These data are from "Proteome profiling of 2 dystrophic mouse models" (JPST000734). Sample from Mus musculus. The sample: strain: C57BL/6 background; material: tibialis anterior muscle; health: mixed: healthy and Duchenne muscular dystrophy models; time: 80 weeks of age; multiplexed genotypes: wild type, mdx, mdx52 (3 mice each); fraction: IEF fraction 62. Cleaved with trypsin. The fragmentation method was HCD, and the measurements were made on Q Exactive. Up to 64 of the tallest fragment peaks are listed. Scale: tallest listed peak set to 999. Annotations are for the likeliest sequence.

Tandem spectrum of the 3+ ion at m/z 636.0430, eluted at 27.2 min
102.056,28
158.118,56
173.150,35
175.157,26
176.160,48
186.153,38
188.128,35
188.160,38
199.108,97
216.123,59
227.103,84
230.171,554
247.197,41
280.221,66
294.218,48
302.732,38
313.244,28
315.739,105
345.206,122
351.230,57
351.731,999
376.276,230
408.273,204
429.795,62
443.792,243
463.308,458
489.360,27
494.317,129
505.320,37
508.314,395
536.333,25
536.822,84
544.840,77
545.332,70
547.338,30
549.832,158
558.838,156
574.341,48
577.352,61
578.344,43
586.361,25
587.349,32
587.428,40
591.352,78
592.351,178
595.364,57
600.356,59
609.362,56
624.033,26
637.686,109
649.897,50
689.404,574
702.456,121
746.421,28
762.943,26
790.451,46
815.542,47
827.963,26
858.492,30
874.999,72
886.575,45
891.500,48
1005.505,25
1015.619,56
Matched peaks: {"y1 +K(tmt)": 376.276, "y2 +S": 463.308, "y3 +E": 592.351, "y4 +P": 689.404, "y4(2+)": 345.206, "y5 +T": 790.451, "y6 +T": 891.500, "b1 +(tmt)-K(tmt)": 587.428, "b1(2+)": 294.218, "b2 +D": 702.456, "b2(2+)": 351.731, "b3 +I": 815.542, "b3(2+)": 408.273, "b4 +A": 886.575, "b4(2+)": 443.792, "b5 +E": 1015.619, "b5(2+)": 508.314, "b6(2+) +T": 558.838, "b7(2+) +T": 609.362, "y3-18": 574.341, "b6-18(2+)": 549.832, "b7-18(2+)": 600.356, "int TP": 199.108, "int PE": 227.103, "immonium E": 102.056, "whole tag": 230.171}
ID: (tmt)-K(tmt)DIAETTPESK(tmt)
Probability: 0.99
Monoisotopic mass: 1905.1027 Da; Explained intensity: 73%; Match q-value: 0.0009; Taxon: Mus musculus; Measured neutral mass: 1905.107 Da; Order not fixed by the main ion series: none